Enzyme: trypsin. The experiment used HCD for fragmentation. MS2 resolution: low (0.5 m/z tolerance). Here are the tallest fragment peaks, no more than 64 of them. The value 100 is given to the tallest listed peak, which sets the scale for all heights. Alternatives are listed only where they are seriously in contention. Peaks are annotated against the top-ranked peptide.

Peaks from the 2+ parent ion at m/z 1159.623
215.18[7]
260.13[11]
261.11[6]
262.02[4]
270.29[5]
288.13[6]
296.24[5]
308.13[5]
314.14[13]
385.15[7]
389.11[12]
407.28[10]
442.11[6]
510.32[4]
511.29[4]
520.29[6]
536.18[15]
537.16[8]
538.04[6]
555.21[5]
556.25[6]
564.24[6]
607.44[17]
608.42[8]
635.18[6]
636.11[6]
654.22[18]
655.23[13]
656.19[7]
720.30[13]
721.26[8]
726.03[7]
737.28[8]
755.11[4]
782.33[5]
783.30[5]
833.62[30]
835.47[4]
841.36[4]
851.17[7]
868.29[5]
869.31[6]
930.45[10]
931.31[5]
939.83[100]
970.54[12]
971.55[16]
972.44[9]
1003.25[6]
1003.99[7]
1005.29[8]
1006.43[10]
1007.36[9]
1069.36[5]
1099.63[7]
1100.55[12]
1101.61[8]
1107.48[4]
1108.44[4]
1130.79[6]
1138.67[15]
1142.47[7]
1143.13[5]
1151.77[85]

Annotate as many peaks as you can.
288.13  y2
389.11  y3
536.18  y4
607.44  y5
720.30  y6
833.62  y7
970.54  y8
1099.63  y9
726.03  y12++
314.14  b3
442.11  b4
654.22  b6
755.11  b7
868.29  b8
1005.29  b9
737.28  b7-H2O
511.29  a5
608.42  y5 iso1

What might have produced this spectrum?
1) (pyro)-QAMKPDTIHTLEHLLAFTIR (99%)

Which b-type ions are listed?
b3, b4, b6, b7, b8 and b9.

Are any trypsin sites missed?
It has none.

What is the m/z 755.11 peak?
m/z: 755.11 | Ion: b7 | Description: the first 7 residues (QAMKPDT), charge 1+

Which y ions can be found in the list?
y2, y3, y4, y5, y6, y7, y8, y9 and y12.